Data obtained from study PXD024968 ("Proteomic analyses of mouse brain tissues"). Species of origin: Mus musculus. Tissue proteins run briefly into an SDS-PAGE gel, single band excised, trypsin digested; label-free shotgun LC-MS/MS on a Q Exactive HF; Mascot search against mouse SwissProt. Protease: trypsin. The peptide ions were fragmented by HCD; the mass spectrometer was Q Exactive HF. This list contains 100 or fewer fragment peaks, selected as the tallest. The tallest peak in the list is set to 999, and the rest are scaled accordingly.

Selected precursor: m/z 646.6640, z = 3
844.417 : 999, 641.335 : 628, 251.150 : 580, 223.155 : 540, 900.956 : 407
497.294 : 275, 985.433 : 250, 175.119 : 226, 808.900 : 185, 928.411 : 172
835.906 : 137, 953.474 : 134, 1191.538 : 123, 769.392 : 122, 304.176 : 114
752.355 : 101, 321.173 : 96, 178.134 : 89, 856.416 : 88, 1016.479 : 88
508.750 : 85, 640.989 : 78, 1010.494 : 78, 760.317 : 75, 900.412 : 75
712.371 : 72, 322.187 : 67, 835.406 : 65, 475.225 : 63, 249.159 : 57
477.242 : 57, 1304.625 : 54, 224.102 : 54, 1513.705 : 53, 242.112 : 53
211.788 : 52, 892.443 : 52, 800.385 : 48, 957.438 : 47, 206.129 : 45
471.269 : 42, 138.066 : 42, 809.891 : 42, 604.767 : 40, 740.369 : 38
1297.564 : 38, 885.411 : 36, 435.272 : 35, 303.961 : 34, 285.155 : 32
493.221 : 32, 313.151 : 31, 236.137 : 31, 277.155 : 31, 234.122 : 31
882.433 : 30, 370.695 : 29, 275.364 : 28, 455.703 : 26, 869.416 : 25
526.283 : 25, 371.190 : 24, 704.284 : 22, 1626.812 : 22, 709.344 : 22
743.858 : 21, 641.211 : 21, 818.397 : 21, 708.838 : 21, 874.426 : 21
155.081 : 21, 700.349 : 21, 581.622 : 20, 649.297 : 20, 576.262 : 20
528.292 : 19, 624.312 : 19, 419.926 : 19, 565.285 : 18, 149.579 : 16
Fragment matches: 175.119 y1+; 497.294 y4+; 885.411 y8+; 708.838 y12++; 752.355 y13++; 808.900 y14++; 844.417 y15++; 900.956 y16++; 251.150 b2+; 322.187 b3+; 435.272 b4+; 882.433 b16++; 800.385 y14-NH3++; 835.406 y15-H2O++; 835.906 y15-NH3++; 892.443 y16-NH3++; 304.176 b3-H2O+; 223.155 a2+; 640.989 prec-NH3+++; 709.344 y12++ iso1
Best candidate: HLALSNNFRGESDGHKR
Assignment confidence: 0.99
Competing matches: none
PTMs: none
Formula: C81H128N30O26
Share of listed intensity explained: 52%
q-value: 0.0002
Source protein: Titin (Ttn, A2ASS6)
Residues: 2664-2680
Organism: Mus musculus